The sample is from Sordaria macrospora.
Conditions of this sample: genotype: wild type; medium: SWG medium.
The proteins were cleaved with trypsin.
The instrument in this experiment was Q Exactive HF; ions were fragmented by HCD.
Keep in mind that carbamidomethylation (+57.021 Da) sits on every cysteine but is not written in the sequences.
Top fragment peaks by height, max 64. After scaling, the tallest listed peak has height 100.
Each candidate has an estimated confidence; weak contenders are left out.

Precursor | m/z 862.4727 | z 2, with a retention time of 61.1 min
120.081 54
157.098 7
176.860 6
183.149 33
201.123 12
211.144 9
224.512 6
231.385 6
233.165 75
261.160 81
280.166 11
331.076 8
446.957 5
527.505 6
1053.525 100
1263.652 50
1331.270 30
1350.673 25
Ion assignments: 120.08 = immonium F | 183.15 = internal PL-CO | 201.12 = y2-NH3 | 211.14 = internal PL | 233.17 = a2 | 261.16 = b2 | 1053.53 = y11 | 1263.65 = y13 | 1350.67 = y14
Top candidate: FLLSPLPSSSSAFATAK 0.90
Modifications: none
Monoisotopic mass: 1722.9192 Da
Error: +6.7 ppm
Cleavages seen: 4 of 16
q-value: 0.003
Neutral mass: 1722.931 Da
Order not shown by the fragments: F1-L2, P5-L6, P7-K17